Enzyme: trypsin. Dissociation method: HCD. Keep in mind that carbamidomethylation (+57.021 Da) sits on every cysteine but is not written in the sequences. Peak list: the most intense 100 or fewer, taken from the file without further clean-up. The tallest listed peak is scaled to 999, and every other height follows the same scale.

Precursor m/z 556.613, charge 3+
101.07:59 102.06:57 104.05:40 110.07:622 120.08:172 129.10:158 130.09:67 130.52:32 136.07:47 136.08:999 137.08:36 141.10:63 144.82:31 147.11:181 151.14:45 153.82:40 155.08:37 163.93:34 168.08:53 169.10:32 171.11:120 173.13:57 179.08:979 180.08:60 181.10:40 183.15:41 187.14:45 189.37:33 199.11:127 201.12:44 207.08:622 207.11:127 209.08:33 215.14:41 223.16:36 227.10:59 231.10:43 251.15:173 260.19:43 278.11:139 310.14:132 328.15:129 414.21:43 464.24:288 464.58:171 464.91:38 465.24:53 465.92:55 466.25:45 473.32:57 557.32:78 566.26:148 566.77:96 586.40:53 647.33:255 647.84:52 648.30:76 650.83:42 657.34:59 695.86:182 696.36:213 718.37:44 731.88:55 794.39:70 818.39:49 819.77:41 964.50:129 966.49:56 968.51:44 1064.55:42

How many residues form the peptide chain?
It has 14 residues.

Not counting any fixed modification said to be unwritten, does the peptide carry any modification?
Yes. Modification entry: carbamylation on the N-terminus.

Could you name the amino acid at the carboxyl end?
Lysine, symbol K.

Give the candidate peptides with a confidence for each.
[Carbamyl]-YAPTEVGLHEMHIK
Reliability: almost certain, 99%

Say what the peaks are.
147.11 [y1] | 260.19 [y2] | 657.34 [y5] | 794.39 [y6] | 964.50 [y8] | 647.33 [y11++] | 695.86 [y12++] | 464.24 [y12+++] | 207.08 [b1] | 278.11 [b2] | 129.10 [y1-H2O] | 130.09 [y1-NH3] | 179.08 [a1] | 141.10 [AP-CO internal] | 169.10 [AP internal] | 171.11 [GL internal] | 181.10 [PT-H2O internal] | 199.11 [PT internal] | 223.16 [LH-CO internal] | 231.10 [TE internal] | 251.15 [LH internal] | 310.14 [PTE-H2O internal] | 328.15 [PTE internal] | 102.06 [imm. E] | 104.05 [imm. M] | 110.07 [imm. H] | 136.08 [imm. Y] | 137.08 [imm. Y iso1] | 180.08 [a1 iso1] | 464.58 [y12+++ iso1] | 464.91 [y12+++ iso2] | 465.24 [y12+++ iso3] | 696.36 [y12++ iso1]